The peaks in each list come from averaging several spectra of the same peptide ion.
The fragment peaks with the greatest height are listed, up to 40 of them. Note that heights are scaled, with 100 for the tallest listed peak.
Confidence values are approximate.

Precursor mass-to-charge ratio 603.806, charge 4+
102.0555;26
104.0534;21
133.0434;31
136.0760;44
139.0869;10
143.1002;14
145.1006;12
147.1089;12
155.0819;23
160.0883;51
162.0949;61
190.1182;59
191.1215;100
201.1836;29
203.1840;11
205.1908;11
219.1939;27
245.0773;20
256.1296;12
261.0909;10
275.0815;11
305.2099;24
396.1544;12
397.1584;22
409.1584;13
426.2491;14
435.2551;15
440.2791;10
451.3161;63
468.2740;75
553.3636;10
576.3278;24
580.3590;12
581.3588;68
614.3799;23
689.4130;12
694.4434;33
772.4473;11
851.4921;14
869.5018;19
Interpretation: (itraq8)-YLLC(cam)NADEMEPGTYK(itraq8) (confidence 99%)
Modifications: an iTRAQ 8-plex tag on the N-terminus, carbamidomethylation on C4 and an iTRAQ 8-plex tag on K15
Elemental formula: C92[13C]14H166N24[15N]2O33S2
Share of listed intensity explained: 48%
Bonds covered: 7 of 14
Protein's organism: Escherichia coli
Stretches of unproven order: C4-E10, G12-T13
Labelled peaks: 102.0555 = imm E | 104.0534 = imm M | 133.0434 = imm C(cam) | 136.0760 = imm Y | 256.1296 = internal PGT | 305.2099 = whole tag | 426.2491 = y5-18^2+ | 435.2551 = y5^2+ | 440.2791 = a1 | 451.3161 = y1 | 468.2740 = b1 | 553.3636 = a2 | 581.3588 = b2 | 614.3799 = y2 | 694.4434 = b3 | 772.4473 = y4 | 851.4921 = y5-18 | 869.5018 = y5

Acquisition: The material is from Escherichia coli. Fragment ions were generated by HCD.